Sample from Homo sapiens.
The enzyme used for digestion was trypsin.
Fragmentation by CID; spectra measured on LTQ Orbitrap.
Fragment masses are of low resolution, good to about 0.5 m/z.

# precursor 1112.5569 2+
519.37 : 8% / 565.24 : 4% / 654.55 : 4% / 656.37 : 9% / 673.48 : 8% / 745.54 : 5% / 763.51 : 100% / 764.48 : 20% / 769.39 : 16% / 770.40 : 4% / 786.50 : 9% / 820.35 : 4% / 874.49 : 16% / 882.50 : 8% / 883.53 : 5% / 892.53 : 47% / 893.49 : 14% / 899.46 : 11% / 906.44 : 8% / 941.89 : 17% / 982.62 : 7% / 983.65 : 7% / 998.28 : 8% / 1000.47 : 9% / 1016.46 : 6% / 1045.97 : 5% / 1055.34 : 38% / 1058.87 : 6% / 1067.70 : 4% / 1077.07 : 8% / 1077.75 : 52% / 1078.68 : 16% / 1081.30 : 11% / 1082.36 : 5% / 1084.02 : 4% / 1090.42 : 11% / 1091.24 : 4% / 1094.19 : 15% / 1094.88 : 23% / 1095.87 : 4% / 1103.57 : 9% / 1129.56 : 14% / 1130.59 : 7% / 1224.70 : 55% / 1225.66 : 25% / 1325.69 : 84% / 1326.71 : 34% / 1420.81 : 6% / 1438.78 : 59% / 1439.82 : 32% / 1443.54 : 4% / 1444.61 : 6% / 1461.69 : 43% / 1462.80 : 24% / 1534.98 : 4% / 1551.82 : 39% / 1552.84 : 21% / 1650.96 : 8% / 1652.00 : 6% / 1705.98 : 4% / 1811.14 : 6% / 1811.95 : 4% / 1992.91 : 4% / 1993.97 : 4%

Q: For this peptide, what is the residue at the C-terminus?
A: Arginine, i.e. R.

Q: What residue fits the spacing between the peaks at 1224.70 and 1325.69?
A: Subtraction gives 100.99, which matches the residue mass of threonine (T) (101.05).

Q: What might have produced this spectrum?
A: DNIAC(cam)VILTFK(cam)EPFGTEGR
Posterior probability: 90%
Could also be: none close

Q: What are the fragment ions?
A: 763.51 y7; 1325.69 y11; 1438.78 y12; 1224.70 y10; 1077.75 y9; 892.53 y8; 1461.69 b12; 1551.82 y13; 1055.34 y18^2; 1326.71 y11+i; 1439.82 y12+i; 1225.66 y10+i; 1462.80 b12+i; 1552.84 y13+i; 764.48 y7+i; 941.89 y16^2; 874.49 y8-18; 1078.68 y9+i; 769.39 b7-17; 893.49 y8+i; 1129.56 b10-18; 899.46 b8; 786.50 b7; 656.37 b6-17; 1000.47 b9; 1103.57 precursor-18^2; 1650.96 y14; 519.37 y5; 882.50 b8-17; 998.28 y17^2; 673.48 b6; 982.62 b9-18; 1811.14 y15; 1420.81 y12-18; 1652.00 y14+i; 883.53 b8-17+i; 745.54 y7-18; 1705.98 b14; 1992.91 b17; 1811.95 y15+i; 654.55 y11-18^2; 770.40 b7-17+i; 1993.97 b17+i; 1534.98 y13-17